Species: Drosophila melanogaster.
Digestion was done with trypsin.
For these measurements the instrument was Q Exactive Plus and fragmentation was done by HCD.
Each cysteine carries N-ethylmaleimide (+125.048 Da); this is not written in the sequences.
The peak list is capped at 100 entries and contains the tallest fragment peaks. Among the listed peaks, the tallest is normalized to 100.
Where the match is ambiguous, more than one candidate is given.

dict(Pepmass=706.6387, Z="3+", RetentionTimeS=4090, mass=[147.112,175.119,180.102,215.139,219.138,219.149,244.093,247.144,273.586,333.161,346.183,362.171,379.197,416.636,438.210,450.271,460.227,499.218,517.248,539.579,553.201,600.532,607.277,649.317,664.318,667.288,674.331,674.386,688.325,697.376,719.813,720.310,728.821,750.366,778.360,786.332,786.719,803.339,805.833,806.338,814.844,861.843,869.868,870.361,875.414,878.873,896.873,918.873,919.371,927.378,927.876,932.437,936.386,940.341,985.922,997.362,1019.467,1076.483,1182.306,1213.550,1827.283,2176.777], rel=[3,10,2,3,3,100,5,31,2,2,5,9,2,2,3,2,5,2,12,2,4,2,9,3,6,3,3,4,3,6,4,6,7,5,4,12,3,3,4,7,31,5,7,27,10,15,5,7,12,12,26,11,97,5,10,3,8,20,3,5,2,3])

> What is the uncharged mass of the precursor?
From (m/z − 1.00728) × 3 we get 2116.894 Da.

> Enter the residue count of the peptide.
Residue count: 20.

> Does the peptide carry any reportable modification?
Modifications to report: none.

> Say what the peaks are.
175.12	y1
346.18	y3
460.23	y4
517.25	y5
664.32	y6
778.36	y7
875.41	y8
438.21	y8²⁺
932.44	y9
1019.47	y10
1076.48	y11
1213.55	y12
607.28	y12²⁺
728.82	y14²⁺
786.33	y15²⁺
814.84	y16²⁺
878.87	y17²⁺
936.39	y18²⁺
985.92	y19²⁺
247.14	b2
362.17	b3
719.81	y14-H2O²⁺
720.31	y14-NH3²⁺
805.83	y16-H2O²⁺
806.34	y16-NH3²⁺
869.87	y17-H2O²⁺
870.36	y17-NH3²⁺
927.38	y18-H2O²⁺
927.88	y18-NH3²⁺
219.15	a2
244.09	int. DQ

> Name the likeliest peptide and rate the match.
1. FVDQGDQDHGSGPNFGNGNR: 99%

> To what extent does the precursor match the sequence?
m/z (calc) = 706.6388; error = -0.2 ppm.

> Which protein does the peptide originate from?
SD23032p (CG32685-RC, C1C574), residues 691 to 710.

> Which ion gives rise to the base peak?
m/z 219.149 is a2: the first 2 residues (FV), charge 1+, minus CO.